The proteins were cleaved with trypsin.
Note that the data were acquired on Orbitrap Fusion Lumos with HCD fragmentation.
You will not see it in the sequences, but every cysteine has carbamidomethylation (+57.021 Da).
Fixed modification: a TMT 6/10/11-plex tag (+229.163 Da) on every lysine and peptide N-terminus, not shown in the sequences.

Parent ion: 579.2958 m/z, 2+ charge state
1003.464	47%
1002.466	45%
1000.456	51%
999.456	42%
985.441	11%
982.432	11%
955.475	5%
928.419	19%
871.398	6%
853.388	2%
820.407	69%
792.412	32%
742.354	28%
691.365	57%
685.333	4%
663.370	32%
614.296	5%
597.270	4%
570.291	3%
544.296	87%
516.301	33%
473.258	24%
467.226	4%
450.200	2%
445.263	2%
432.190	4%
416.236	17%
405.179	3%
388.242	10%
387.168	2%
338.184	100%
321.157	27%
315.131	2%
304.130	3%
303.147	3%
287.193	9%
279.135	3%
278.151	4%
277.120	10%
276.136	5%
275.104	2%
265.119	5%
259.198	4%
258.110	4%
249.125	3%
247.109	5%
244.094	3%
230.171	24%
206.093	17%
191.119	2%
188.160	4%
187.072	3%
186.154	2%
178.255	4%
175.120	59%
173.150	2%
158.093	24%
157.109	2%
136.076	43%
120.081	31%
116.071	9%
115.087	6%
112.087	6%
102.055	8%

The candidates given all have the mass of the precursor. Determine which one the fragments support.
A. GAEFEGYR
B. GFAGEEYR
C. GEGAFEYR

Candidate C, GEGAFEYR.

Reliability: almost certain
Assignments: 102.055 imm. E, 112.087 imm. R-NH3, 120.081 imm. F, 136.076 imm. Y, 157.109 y1-H2O, 158.093 y1-NH3, 175.120 y1, 187.072 internal EG, 230.171 whole tag, 249.125 internal FE-CO, 258.110 internal EGA, 259.198 a1, 276.136 internal GAF, 277.120 internal FE, 287.193 b1, 321.157 y2-NH3, 338.184 y2, 388.242 a2, 405.179 internal EGAF, 416.236 b2, 445.263 a3, 450.200 y3-NH3, 467.226 y3, 473.258 b3, 516.301 a4, 544.296 b4, 570.291 prec-H2O^2, 597.270 y4-NH3, 614.296 y4, 663.370 a5, 685.333 y5, 691.365 b5, 742.354 y6, 792.412 a6, 820.407 b6, 853.388 y7-H2O, 871.398 y7